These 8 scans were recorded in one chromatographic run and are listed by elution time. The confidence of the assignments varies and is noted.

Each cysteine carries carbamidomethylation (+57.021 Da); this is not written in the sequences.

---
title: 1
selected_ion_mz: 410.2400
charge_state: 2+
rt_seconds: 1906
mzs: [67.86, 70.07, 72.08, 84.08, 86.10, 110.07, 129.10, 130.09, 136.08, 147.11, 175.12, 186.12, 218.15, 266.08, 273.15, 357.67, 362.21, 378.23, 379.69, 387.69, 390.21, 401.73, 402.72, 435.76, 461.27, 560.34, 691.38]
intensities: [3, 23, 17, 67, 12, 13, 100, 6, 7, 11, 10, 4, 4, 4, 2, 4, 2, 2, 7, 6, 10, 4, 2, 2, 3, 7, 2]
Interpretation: KMVVSGKA
Reliability: 0.90
Elemental formula: C35H66N10O10S | Precursor mass error: -3.6 ppm | Source protein: DNA repair protein RecN (recN, Q88DU0) | Location: 550-557 | Organism: Pseudomonas putida | Residues whose order the peaks leave open: S5-G6, K7-A8
Annotation: 84.08 (immonium K-NH3); 72.08 (immonium V); 560.34 (y6+); 401.73 (precursor-NH3++); 218.15 (y2+); 461.27 (y5+); 691.38 (y7+); 362.21 (y4+)

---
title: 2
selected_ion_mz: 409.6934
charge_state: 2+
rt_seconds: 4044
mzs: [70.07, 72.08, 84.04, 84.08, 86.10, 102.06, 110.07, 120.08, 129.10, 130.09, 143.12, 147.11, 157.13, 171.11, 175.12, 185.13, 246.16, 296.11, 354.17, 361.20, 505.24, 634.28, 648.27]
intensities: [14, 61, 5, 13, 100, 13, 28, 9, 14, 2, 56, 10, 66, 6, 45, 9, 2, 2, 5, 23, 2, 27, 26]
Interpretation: AVGDDWR
Reliability: 0.40
Next best: something else (prob. 0.60)
Annotation: 72.08 (immonium V); 143.12 (a2+); 175.12 (y1+); 648.27 (y5+); 361.20 (y2+); 171.11 (b2+)

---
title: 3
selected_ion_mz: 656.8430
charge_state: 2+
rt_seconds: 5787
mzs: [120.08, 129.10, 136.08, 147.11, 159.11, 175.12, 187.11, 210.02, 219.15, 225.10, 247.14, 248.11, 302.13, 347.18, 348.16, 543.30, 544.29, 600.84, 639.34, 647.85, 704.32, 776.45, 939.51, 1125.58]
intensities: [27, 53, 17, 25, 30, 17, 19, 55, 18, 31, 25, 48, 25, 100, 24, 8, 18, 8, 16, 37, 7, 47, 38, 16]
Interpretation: none found

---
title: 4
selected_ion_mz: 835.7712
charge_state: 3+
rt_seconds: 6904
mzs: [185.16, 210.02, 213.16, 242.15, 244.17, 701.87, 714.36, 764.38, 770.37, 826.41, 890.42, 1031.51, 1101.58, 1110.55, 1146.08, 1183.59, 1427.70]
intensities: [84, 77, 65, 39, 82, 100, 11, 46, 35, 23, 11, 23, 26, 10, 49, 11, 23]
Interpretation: unassigned

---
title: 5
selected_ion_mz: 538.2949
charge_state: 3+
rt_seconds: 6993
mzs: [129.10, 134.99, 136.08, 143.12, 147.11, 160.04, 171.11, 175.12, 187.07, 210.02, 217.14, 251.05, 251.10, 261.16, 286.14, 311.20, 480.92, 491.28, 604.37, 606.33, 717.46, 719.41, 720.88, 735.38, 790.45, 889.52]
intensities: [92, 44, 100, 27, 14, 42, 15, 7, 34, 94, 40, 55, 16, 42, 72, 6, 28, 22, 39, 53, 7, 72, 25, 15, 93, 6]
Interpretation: not identified

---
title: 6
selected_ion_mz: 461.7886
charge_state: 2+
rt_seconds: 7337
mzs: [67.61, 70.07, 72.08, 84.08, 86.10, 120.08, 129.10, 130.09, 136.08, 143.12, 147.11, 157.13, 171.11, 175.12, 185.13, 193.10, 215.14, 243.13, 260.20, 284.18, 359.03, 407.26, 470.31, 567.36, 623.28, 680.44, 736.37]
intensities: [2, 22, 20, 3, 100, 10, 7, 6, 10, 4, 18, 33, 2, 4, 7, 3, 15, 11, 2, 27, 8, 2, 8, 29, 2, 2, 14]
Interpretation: ELLPPVVR
Reliability: 0.65
Next best: something else (prob. 0.35)
Annotation: 86.10 (immonium L/I); 567.36 (y5+); 284.18 (y5++); 70.07 (immonium P); 72.08 (immonium V); 215.14 (a2+); 243.13 (b2+); 470.31 (y4+); 175.12 (y1+); 407.26 (internal LPPV); 680.44 (y6+)

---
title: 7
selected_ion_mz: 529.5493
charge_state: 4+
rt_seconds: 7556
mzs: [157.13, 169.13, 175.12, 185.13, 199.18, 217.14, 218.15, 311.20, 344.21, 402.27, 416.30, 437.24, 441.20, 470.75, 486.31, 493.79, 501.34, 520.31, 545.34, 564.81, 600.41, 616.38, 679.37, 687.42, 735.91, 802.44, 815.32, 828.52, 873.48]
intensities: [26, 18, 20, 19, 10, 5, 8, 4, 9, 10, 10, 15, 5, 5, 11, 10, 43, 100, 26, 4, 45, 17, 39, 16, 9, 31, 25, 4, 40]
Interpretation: EKGRPVYQVAIADAAEIKR isolated at M+1
Reliability: 0.90
Elemental formula: C93H156N28O28 | Residues whose order the peaks leave open: E1-A10, I17-K18
Annotation: 873.48 (y8+); 802.44 (y7+); 545.34 (y4+); 175.12 (y1+); 616.38 (y5+); 687.42 (y6+); 437.24 (y8++); 416.30 (y3+); 493.79 (y9++); 344.21 (y6++); 470.75 (b8-H2O++); 564.81 (b10++)

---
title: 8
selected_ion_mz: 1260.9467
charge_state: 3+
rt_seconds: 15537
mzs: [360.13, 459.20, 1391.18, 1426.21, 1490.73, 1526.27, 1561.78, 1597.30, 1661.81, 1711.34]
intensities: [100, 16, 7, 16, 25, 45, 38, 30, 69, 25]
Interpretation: NNMVEAAAEASEELMNKYLEEGELTVEEIKAGLR
Reliability: 0.15
Next best: NNMVEAAAEASEELMNKYLEEGELSIEEIKAGLR (prob. 0.15); NNMVEAAAEASEELMNKYLEGEELSVEEIKAALR (prob. 0.15); NNMVEAAAEATEELMNKYLEEGELSVEEIKAGLR (prob. 0.15); something else (prob. 0.40)
Annotation (first sequence): 360.13 (b3+); 1661.81 (y30++); 1526.27 (y27++); 1561.78 (y28++); 1597.30 (y29++); 1711.34 (y31++); 1490.73 (y26++); 1426.21 (y25++); 459.20 (b4+)

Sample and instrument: Species of origin: Pseudomonas putida KT2440. Sample details: strain: PaW85 (KT2440 isogenic); material: whole cells; genotype: wild type; medium: M9 glucose + casamino acids; time: mid-log phase. Peptides were produced with trypsin as the protease. Data were collected on LTQ Orbitrap XL.